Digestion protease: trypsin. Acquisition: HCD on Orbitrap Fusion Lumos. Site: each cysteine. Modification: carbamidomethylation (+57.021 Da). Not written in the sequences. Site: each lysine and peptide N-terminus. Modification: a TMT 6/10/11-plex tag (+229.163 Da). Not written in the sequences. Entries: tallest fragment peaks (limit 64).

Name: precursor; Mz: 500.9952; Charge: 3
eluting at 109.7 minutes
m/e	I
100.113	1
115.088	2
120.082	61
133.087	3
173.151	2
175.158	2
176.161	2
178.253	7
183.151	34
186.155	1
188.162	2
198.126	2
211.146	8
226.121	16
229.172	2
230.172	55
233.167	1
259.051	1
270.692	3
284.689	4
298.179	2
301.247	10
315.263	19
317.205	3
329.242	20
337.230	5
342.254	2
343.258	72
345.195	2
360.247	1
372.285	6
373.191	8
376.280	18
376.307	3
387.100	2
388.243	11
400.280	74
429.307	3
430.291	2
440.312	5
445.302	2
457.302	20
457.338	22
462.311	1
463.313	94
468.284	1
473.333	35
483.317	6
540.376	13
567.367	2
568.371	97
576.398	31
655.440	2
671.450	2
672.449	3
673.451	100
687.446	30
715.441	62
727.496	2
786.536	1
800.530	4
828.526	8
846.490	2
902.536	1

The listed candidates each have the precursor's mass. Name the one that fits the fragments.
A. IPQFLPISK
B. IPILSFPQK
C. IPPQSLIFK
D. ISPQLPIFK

Answer: A
Count the b and y ions that match: 11 for A, 3 for B, 3 for C and 3 for D.

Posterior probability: 99%
Annotated peaks:
- y1, 376.280
- y2, 463.313
- y3, 576.398
- y4, 673.451
- y4(2+), 337.230
- y5, 786.536
- b1, 343.258
- b2, 440.312
- b3, 568.371
- b4, 715.441
- b5, 828.526
- y2-H2O, 445.302
- y4-H2O, 655.440
- a1, 315.263
- a3, 540.376
- a4, 687.446
- a5, 800.530
- int(LP-CO), 183.151
- int(PQ-CO), 198.126
- int(LP), 211.146
- int(PQ), 226.121
- int(PIS), 298.179
- int(PQF), 373.191
- imm. F, 120.082
- tag ion, 230.172